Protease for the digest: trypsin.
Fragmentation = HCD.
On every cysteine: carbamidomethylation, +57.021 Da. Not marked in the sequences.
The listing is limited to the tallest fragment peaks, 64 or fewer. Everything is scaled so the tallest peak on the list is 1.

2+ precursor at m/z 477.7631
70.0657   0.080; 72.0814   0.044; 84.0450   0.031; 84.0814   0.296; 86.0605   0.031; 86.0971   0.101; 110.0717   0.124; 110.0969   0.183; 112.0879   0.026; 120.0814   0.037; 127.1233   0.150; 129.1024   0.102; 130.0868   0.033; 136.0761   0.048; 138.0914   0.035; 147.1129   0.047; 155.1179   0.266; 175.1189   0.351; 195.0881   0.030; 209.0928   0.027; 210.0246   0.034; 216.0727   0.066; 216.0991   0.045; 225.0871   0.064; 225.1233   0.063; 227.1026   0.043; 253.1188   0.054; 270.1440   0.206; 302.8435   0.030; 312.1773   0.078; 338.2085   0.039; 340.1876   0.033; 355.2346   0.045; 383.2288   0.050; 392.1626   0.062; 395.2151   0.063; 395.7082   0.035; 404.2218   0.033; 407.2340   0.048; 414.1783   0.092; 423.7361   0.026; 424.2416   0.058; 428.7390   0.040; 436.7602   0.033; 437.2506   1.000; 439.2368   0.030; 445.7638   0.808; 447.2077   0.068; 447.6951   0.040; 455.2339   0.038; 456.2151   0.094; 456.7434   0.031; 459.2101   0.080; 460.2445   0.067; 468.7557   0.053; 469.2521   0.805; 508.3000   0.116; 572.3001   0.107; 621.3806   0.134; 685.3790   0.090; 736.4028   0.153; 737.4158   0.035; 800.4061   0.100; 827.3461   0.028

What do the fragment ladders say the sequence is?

The precursor has m/z 477.7631 and charge 2+, which gives a neutral mass of 953.512 Da.

In the y series, reading runs from the C-terminus and begins at water plus a proton (19.018):
y1 175.1189: +156.1011 = R
y2 312.1773: +137.0584 = H
y3 459.2101: +147.0328 = M(+15.99)
y4 572.3001: +113.0900 = L/I
y5 685.3790: +113.0789 = L/I
y6 800.4061: +115.0271 = D
Beyond the last y ion, up to the whole peptide (MH+): 154.11 = K with the terminal +26.02

b series (read from the N-terminus; start 1.007, a proton):
b1 155.1179: +154.1106 = K with the terminal +26.02
b2 270.1440: +115.0261 = D
b3 383.2288: +113.0848 = L/I

The matched peptide reads [Delta:H(2)C(2)]-KDILM[Oxidation]HR and has a calculated mass of 953.512 Da. The steps do not tell L from I, so the letters chosen there are not shown by the ladders.

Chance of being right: 85%
Peaks accounted for: 445.76: parent-CH4SO++, 469.25: parent-NH3++, 175.12: y1, 84.08: imm(K-NH3), 155.12: b1, 270.14: b2, 127.12: a1, 621.38: y5-CH4SO, 110.07: imm(H), 508.30: y4-CH4SO, 572.30: y4, 86.10: imm(L/I), 800.41: y6, 685.38: y5, 459.21: y3, 312.18: y2, 395.22: y3-CH4SO, 253.12: b2-NH3, 468.76: parent-H2O++, 383.23: b3, 355.23: a3, 112.09: imm(R-NH3)